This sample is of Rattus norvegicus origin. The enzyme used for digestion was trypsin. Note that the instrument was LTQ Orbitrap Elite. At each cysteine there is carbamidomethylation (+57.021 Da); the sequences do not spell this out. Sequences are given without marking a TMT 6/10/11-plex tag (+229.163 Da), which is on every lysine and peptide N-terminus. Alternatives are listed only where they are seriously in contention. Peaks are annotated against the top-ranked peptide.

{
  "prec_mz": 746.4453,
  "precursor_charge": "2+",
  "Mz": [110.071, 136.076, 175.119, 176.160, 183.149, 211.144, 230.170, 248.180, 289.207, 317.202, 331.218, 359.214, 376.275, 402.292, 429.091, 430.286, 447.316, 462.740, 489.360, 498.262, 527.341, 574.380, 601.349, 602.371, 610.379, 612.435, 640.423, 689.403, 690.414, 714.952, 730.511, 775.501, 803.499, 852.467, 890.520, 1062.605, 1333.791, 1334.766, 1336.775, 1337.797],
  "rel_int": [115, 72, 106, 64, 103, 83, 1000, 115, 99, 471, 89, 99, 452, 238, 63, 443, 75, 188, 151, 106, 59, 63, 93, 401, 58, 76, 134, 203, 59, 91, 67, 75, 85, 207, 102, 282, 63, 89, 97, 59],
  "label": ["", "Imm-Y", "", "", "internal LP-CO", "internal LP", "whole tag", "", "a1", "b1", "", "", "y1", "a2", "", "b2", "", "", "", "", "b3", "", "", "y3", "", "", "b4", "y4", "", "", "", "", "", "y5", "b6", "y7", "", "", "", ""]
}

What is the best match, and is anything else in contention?
1. SLPIYSPEK - 0.99

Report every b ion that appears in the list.
b1, b2, b3, b4 and b6.